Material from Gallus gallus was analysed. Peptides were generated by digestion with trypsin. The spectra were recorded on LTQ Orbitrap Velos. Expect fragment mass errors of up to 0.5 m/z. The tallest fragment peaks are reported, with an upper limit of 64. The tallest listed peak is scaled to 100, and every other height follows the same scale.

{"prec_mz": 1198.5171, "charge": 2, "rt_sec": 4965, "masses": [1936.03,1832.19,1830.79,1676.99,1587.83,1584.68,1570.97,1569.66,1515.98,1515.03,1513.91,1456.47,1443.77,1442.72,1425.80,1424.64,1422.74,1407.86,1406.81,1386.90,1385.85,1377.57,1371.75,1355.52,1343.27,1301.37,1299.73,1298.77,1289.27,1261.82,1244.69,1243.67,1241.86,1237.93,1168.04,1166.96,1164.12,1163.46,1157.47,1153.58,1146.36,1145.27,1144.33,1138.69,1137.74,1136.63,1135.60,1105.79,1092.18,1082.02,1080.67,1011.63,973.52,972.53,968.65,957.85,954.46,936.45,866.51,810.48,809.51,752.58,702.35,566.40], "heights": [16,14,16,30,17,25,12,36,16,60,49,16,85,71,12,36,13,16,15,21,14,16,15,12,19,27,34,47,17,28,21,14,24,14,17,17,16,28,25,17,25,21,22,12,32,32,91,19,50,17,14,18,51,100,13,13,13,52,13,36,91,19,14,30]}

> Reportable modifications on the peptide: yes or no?
Yes, record carbamidomethylation on C3.

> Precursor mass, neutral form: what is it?
In daltons, 2395.020, from (m/z − 1.00728) × 2.

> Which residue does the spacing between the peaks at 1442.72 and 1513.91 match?
Subtraction gives 71.19, which matches the residue mass of alanine (A) (71.04).

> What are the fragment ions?
m/z 566.40: y4
m/z 752.58: y5
m/z 809.51: y6
m/z 972.53: y7
m/z 1135.60: y8
m/z 1298.77: y9
m/z 1385.85: y10
m/z 1442.72: y11
m/z 1513.91: y12
m/z 1676.99: y13
m/z 954.46: b10
m/z 1424.64: b14
m/z 1587.83: b15
m/z 1830.79: b17
m/z 702.35: b8-H2O
m/z 936.45: b10-H2O
m/z 1243.67: b13-H2O
m/z 1569.66: b15-H2O
m/z 1011.63: y18++ or b11
m/z 810.48: y6 iso1
m/z 973.52: y7 iso1
m/z 1136.63: y8 iso1
m/z 1299.73: y9 iso1
m/z 1425.80: b14 iso1

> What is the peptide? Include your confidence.
ITC(+57.02)SGGGSYAGSYYYGWYQQK
Confidence: secure

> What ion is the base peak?
The peak at m/z 972.53 comes from y7, that is, the last 7 residues (YGWYQQK), charge 1+.